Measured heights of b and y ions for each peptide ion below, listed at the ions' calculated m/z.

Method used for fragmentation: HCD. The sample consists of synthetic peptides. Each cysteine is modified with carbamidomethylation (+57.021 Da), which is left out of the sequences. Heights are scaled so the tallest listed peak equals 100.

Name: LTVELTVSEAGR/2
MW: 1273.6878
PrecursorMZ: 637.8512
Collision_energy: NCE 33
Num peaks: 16
175.119 7 y1
215.139 33 b2
232.140 5 y2
303.178 14 y3
314.207 4 b3
432.220 10 y4
443.250 22 b4
519.252 51 y5
556.334 2 b5
581.309 1 y11++
618.321 42 y6
719.368 100 y7
832.452 66 y8
961.495 64 y9
1060.563 37 y10
1161.611 9 y11

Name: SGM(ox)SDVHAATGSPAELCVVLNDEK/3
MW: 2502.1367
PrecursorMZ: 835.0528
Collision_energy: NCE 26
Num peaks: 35
147.113 4 y1
276.155 10 y2
292.096 4 b3
391.182 12 y3
487.206 4 b10++
488.742 4 y8++
505.225 35 y4
515.717 4 b11++
545.284 8 y9++
559.233 10 b12++
607.759 17 b13++
618.309 56 y5
643.278 33 b14++
693.850 65 y12++
707.799 67 b15++
717.378 69 y6
764.341 27 b16++
801.320 6 b8
816.446 60 y7
844.356 23 b17++
872.357 21 b9
893.890 12 b18++
943.425 6 b19++
973.404 10 b10
976.477 100 y8
1030.426 10 b11
1089.561 42 y9
1114.502 4 b22++
1117.458 73 b12
1218.604 23 y10
1285.548 12 b14
1289.641 6 y11
1386.693 15 y12
1414.590 21 b15
1527.674 12 b16

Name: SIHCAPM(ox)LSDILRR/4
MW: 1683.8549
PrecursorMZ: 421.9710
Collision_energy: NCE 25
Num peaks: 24
175.119 6 y1
201.123 5 b2
279.198 27 y4++
285.129 4 b5++
291.515 1 y7+++
333.655 30 b6++
336.711 5 y5++
338.182 7 b3
372.878 63 y9+++
380.227 40 y6++
396.557 1 y10+++
407.173 9 b7++
436.769 100 y7++
463.715 1 b8++
495.587 24 y12+++
498.213 8 b4
510.287 35 y8++
533.282 2 y13+++
557.388 2 y4
558.813 30 y9++
569.250 29 b5
594.332 2 y10++
674.347 4 y11++
813.338 4 b7

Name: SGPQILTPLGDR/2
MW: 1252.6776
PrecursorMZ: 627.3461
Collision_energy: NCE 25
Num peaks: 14
175.119 3 y1
242.114 3 b3
347.167 4 y3
370.172 24 b4
483.256 38 b5
555.319 82 y10++
557.304 48 y5
583.830 4 y11++
596.340 20 b6
658.352 64 y6
697.388 11 b7
771.436 100 y7
884.520 30 y8
1012.579 5 y9

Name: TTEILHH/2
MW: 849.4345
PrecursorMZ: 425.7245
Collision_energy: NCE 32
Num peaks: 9
156.077 100 y1
203.103 58 b2
293.136 42 y2
332.145 8 b3
375.201 11 y6++
406.220 35 y3
519.304 44 y4
648.346 51 y5
749.394 12 y6

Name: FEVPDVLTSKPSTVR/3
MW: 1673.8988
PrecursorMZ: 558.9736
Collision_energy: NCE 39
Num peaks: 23
175.119 14 y1
274.187 2 y2
277.118 100 b2
280.164 4 y5++
344.211 2 y6++
375.235 3 y3
376.187 3 b3
438.251 6 y8++
462.267 5 y4
494.793 8 y9++
544.327 11 y10++
559.320 87 y5
601.841 8 y11++
650.367 23 y12++
687.415 16 y6
699.901 3 y13++
701.367 2 b13++
774.447 41 y7
875.495 69 y8
988.579 35 y9
1087.647 8 y10
1202.674 9 y11
1299.727 3 y12

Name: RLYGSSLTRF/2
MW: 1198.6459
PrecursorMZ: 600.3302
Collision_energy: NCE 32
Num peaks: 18
166.086 29 y1
270.192 7 b2
322.187 11 y2
423.235 6 y3
433.256 6 b3
439.740 10 b8++
490.277 4 b4
517.791 100 b9++
536.319 4 y4
577.309 17 b5
623.351 7 y5
664.341 45 b6
710.383 8 y6
767.405 30 y7
777.425 66 b7
878.473 51 b8
930.468 68 y8
1043.552 68 y9

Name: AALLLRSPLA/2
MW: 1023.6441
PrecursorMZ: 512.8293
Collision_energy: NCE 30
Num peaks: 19
143.081 21 b2
203.139 2 y2
256.166 62 b3
300.192 7 y3
363.237 3 b7++
369.250 14 b4
385.250 4 y7++
387.224 7 y4
411.763 7 b8++
441.792 7 y8++
468.305 1 b9++
543.325 28 y5
656.409 100 y6
725.467 16 b7
769.493 78 y7
822.520 3 b8
882.577 28 y8
935.604 4 b9
953.614 3 y9

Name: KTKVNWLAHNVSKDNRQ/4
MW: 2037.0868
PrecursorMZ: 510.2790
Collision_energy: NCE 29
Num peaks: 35
147.076 27 y1
230.150 8 b2
330.675 3 y5++
366.520 8 y9+++
374.191 8 y6++
379.221 5 b6++
390.199 8 y10+++
398.224 19 b10+++
417.220 27 y3
423.725 5 y7++
427.893 5 y11+++
431.247 5 b11+++
435.763 3 b7++
480.746 14 y8++
489.920 5 y12+++
527.934 3 y13+++
532.247 22 y4
539.811 5 b9++
541.298 5 b14+++
549.276 38 y9++
560.957 3 y14+++
584.794 100 y10++
596.833 8 b10++
603.655 19 y15+++
631.346 5 b16+++
637.338 54 y16+++
641.337 41 y11++
646.367 3 b11++
660.342 8 y5
734.376 11 y12++
747.374 30 y6
791.398 5 y13++
840.932 8 y14++
846.443 5 y7
960.486 5 y8

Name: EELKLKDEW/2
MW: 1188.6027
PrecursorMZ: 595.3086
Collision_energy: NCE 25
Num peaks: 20
205.097 91 y1
259.092 83 b2
334.140 17 y2
372.177 21 b3
409.724 17 y6++
428.742 5 b7++
449.167 10 y3
466.266 100 y7++
493.264 36 b8++
500.271 7 b4
530.787 25 y8++
577.262 60 y4
613.356 22 b5
690.346 100 y5
741.451 15 b6
818.441 78 y6
856.477 32 b7
931.525 81 y7
985.520 58 b8
1060.567 4 y8

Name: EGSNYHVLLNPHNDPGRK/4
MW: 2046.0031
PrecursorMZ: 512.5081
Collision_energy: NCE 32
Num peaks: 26
147.113 9 y1
187.071 4 b2
229.148 100 y4++
307.495 4 y8+++
343.683 1 y6++
345.509 2 y9+++
360.235 13 y3
412.212 28 y7++
457.288 82 y4
460.738 54 y8++
499.608 27 y13+++
517.760 14 y9++
553.962 22 y14+++
572.315 6 y5
574.302 24 y10++
591.976 17 y15+++
620.987 14 y16+++
630.844 24 y11++
634.306 10 b17+++
639.994 17 y17+++
680.378 26 y12++
686.358 22 y6
748.908 6 y13++
823.417 5 y7
920.470 10 y8
1034.513 2 y9

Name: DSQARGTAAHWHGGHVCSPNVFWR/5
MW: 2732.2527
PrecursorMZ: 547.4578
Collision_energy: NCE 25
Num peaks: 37
175.119 7 y1
203.066 6 b2
254.637 15 y3++
304.171 5 y4++
361.198 74 y2
409.719 6 y6++
453.235 2 y7++
498.236 4 b10++
508.267 87 y3
518.246 1 y13+++
523.907 2 b15+++
533.250 1 y8++
556.929 2 b16+++
580.272 6 y14+++
591.276 1 b11++
607.335 24 y4
610.273 10 b17+++
639.284 31 b18+++
651.314 8 y10++
659.805 2 b12++
671.635 6 b19+++
673.317 2 y17+++
709.649 100 b20+++
721.378 6 y5
726.006 2 y19+++
742.672 14 b21+++
776.865 4 y13++
785.356 6 b15++
818.431 6 y6
834.891 4 b16++
858.406 2 b9
869.905 2 y14++
905.463 2 y7
914.906 2 b17++
958.422 4 b18++
1063.970 1 b20++
1065.493 1 y8